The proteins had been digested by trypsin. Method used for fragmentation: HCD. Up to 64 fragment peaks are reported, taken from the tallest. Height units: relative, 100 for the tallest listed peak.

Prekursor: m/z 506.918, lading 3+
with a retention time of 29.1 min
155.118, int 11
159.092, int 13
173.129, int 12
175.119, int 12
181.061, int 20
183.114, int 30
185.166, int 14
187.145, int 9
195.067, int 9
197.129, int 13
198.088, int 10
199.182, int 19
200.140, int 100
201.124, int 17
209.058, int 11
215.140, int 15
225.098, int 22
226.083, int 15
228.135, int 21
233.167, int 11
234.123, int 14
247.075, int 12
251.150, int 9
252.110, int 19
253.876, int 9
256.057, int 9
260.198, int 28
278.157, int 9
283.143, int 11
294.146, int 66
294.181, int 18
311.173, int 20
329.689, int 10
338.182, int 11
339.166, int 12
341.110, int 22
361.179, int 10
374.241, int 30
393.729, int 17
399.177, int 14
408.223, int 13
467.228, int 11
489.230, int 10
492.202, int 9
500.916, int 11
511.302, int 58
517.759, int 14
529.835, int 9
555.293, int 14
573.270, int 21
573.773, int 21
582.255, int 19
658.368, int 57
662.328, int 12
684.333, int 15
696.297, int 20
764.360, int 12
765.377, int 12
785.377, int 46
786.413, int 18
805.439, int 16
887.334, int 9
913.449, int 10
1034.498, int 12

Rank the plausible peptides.
QNIEDNFFHNIK
P(correct): 0.99

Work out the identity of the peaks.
{"260.198": "y2", "374.241": "y3", "511.302": "y4", "658.368": "y5", "329.689": "y5^2", "805.439": "y6", "1034.498": "y8", "517.759": "y8^2", "573.270": "y9-H2O^2", "573.773": "y9-NH3^2", "225.098": "b2-H2O", "226.083": "b2-NH3", "338.182": "b3-H2O", "339.166": "b3-NH3", "467.228": "b4-H2O", "582.255": "b5-H2O", "696.297": "b6-H2O", "500.916": "prec-H2O^3", "399.177": "internal FHN"}